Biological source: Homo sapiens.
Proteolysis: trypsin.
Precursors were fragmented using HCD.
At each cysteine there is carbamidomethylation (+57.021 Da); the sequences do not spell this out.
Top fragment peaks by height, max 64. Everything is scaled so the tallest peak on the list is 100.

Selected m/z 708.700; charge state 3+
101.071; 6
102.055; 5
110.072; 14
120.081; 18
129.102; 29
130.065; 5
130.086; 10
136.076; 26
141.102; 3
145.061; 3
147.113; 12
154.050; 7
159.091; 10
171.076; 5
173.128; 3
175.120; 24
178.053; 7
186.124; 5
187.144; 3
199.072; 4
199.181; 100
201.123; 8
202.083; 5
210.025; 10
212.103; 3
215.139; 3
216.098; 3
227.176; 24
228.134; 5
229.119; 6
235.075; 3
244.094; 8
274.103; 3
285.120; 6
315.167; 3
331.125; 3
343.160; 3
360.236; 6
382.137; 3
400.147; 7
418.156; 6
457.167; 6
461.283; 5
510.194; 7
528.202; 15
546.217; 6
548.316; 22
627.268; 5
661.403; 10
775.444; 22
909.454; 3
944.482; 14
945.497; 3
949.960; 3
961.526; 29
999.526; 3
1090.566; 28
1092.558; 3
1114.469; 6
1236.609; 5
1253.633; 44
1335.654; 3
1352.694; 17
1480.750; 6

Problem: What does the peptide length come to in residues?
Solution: It has 20 residues.

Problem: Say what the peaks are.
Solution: 102.055 Imm-E | 136.076 Imm-Y | 145.061 internal SG | 159.091 Imm-W | 173.128 internal IS-CO | 175.120 y1 | 186.124 internal GK | 199.181 a2 | 201.123 internal IS | 202.083 internal SGG | 216.098 internal GGT | 227.176 b2 | 228.134 internal NL | 244.094 internal DGA | 274.103 internal GTD | 315.167 internal NLS | 331.125 internal GGTD | 343.160 internal DGAV | 360.236 y3 | 461.283 y4 | 548.316 y5 | 661.403 y6 | 775.444 y7 | 961.526 y8 | 1090.566 y9 | 1236.609 y10-NH3 | 1253.633 y10 | 1352.694 y11 | 1480.750 y13

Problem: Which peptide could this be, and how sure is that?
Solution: {"LISGGTDGAVYEWNLSTGKR": "90%"}

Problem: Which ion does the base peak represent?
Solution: The peak at m/z 199.181 comes from a2, that is, the first 2 residues (LI), charge 1+, minus CO.